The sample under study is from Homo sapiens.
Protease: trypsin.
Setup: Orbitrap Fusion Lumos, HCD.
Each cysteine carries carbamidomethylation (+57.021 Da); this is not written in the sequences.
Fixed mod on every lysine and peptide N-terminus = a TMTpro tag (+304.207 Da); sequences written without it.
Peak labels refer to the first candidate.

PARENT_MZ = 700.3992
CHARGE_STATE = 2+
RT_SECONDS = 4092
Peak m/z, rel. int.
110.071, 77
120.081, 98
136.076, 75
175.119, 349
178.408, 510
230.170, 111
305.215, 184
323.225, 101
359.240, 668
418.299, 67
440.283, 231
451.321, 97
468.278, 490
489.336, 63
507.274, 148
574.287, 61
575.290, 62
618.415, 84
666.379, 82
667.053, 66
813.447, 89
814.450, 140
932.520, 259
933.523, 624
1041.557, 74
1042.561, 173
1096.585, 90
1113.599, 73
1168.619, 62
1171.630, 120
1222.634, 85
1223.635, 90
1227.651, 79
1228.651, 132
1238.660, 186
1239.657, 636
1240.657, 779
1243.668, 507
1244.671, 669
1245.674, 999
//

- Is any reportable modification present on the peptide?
  No modification to report.

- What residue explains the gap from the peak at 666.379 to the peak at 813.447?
  Here the gap is 147.068, a match for phenylalanine (F) with its residue mass of 147.068.

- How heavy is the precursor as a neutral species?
  (m/z − 1.00728) × 2 = 1398.784 Da.

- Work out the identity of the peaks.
  y1 = 175.119, y3 = 359.240, y8 = 932.520, b1 = 468.278, b3 = 666.379, b4 = 813.447, b6 = 1041.557, a1 = 440.283, internal PTFID = 574.287, F immonium = 120.081, Y immonium = 136.076, intact tag = 305.215

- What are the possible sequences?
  {"YPTFIDALR": "99%"}

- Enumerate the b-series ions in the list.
  b1, b3, b4 and b6.

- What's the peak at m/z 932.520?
  The peak at m/z 932.520 is the ion y8, which here means the last 8 residues (PTFIDALR), charge 1+.

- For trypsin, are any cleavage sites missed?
  Zero.